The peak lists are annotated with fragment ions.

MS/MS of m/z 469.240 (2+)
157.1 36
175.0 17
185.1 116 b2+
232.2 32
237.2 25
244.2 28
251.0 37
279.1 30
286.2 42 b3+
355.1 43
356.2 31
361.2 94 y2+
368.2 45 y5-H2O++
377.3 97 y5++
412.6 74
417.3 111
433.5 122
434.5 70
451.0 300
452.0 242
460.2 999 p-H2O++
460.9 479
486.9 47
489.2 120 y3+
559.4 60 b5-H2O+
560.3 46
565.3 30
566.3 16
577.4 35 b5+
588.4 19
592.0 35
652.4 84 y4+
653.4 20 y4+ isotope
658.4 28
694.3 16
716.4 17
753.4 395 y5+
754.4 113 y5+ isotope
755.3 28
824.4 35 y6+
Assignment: IATYQE(cam)R
ID confidence: 0.75
Also possible: anything else (confidence 0.25)
Precursor neutral mass: 936.465 Da

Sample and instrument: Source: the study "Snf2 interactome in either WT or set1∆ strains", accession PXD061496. The analysed material came from Saccharomyces cerevisiae. Protein cleavage by trypsin. Note that the instrument was Orbitrap Fusion. Fragment tolerance: 0.5 m/z.